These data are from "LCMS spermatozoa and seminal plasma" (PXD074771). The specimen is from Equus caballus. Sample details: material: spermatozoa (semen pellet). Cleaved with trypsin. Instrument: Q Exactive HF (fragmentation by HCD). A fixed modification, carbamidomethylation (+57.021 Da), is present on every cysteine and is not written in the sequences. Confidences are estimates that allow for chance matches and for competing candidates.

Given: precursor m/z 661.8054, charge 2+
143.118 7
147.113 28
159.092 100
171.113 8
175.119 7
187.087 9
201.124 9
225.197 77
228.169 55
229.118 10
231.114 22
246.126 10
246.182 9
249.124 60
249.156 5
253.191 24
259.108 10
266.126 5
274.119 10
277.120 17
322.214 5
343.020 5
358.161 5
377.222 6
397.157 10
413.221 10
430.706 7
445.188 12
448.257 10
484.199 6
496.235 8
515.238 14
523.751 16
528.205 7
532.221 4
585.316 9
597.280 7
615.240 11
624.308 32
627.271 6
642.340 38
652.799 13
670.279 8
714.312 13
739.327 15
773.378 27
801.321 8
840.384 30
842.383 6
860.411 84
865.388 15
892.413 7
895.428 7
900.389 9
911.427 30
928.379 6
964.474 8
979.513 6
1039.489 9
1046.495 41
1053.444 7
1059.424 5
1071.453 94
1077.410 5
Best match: EFWSMGHAMVK
Confidence in the match: confident
Modified residues: none; Molecular formula: C60H87N15O15S2; Calculated mass: 1321.5947 Da; Precursor error: +1.1 ppm; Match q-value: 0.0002
Annotated peaks: imm(W) 159.092, y8 860.411, a2 249.124, y2-H2O 228.169, y9 1046.495, y6 642.340, y1 147.113, y7 773.378, b2 277.120, y9++ 523.751, y9-NH3++ 515.238, parent-H2O++ 652.799, b3-H2O 445.188, int WS 274.119, y4 448.257, b2-H2O 259.108, y5 585.316, y2 246.182, y10++ 597.280, y8++ 430.706, b8-H2O 928.379, y3 377.222, b9-H2O 1059.424, b9 1077.410, int GHA 266.126, b4-H2O 532.221